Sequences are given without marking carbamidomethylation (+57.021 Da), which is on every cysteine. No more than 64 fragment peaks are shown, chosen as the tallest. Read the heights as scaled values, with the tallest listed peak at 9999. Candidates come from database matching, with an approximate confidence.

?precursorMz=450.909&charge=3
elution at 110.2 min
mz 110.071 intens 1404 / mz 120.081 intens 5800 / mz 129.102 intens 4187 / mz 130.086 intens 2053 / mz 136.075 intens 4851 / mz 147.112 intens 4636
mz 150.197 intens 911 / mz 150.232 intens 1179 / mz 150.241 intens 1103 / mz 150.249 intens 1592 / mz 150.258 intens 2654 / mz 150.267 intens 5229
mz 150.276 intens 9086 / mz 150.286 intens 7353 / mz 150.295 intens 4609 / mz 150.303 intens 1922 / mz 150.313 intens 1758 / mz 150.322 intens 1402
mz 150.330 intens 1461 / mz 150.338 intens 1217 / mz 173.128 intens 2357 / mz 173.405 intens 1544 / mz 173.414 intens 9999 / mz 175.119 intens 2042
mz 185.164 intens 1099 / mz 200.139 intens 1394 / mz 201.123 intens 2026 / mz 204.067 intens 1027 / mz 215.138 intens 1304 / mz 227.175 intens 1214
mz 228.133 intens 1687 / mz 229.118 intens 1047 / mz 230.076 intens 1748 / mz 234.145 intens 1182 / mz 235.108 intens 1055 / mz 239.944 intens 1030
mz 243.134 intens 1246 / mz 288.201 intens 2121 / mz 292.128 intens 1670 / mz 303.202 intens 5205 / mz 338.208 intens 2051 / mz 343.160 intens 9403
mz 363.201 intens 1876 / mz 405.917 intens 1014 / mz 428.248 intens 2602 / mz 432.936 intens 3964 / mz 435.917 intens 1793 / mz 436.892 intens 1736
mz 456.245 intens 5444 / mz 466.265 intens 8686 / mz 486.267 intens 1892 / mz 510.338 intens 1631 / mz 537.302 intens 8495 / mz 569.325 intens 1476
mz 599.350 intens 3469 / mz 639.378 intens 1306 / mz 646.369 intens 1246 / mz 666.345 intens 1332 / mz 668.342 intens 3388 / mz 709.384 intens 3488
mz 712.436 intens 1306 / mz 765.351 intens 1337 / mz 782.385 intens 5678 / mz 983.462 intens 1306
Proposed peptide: LDNLLNMAYGVK
Reliability: 0.99
Other candidates: -
Molecular formula: C60H99N15O18S
Monoisotopic mass: 1349.7013 Da
Intensity explained: 40%
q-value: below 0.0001
Observed mass: 1349.705 Da
Residues the ladder does not order: L1-D2, G10-V11
Marked peaks: 129.102 (y1-H2O), 130.086 (y1-NH3), 136.075 (Y immonium), 147.112 (y1), 201.123 (a2), 229.118 (b2), 292.128 (internal-AYG), 303.202 (y3), 343.160 (b3), 428.248 (a4), 456.245 (b4), 466.265 (y4), 537.302 (y5), 569.325 (b5), 666.345 (b6-NH3), 668.342 (y6), 765.351 (y7-NH3), 782.385 (y7)

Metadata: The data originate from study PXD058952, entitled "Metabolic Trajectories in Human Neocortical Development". The material is from Homo sapiens. The peptides come from proteins digested with trypsin. The fragmentation method was HCD, and the measurements were made on Orbitrap Fusion.